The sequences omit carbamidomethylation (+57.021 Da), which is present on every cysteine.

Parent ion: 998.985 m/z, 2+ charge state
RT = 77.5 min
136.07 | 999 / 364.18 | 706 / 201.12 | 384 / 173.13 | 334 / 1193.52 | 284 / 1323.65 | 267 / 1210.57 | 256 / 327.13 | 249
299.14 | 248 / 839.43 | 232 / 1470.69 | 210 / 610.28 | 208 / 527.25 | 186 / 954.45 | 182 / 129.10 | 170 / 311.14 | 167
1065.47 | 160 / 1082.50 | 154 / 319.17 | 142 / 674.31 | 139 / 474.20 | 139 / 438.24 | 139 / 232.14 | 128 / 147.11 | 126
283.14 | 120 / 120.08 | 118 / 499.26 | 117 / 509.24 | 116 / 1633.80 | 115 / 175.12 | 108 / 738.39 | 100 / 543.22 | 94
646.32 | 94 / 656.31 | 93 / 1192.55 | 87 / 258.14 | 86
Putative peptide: SLYYFIQQDTKGDYQK
Assignment confidence: confident, 99%
Not ruled out: n/a
PTMs: none | Molecular formula: C92H133N21O29 | Monoisotopic mass: 1995.9578 Da | Share of listed intensity explained: 92% | Bond coverage: 12 of 15 | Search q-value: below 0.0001
Fragment annotation: 120.08 (immonium F); 129.10 (y1-H2O); 136.07 (immonium Y); 147.11 (y1); 173.13 (a2); 201.12 (b2); 258.14 (y2-NH3); 283.14 (int. YF-CO); 299.14 (int. YY-CO); 311.14 (int. YF); 327.13 (int. YY); 364.18 (b3); 438.24 (y3); 474.20 (int. YYF); 499.26 (a4); 509.24 (b4-H2O); 527.25 (b4); 610.28 (y5); 656.31 (b5-H2O); 674.31 (b5); 738.39 (y6); 839.43 (y7); 954.45 (y8); 1065.47 (y9-NH3); 1082.50 (y9); 1192.55 (y10-H2O); 1193.52 (y10-NH3); 1210.57 (y10); 1323.65 (y11); 1470.69 (y12); 1633.80 (y13)

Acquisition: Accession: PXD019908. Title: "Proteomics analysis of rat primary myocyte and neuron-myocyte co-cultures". In terms of species, the sample is from Rattus norvegicus. Cleaved with trypsin. Data were collected on Q Exactive.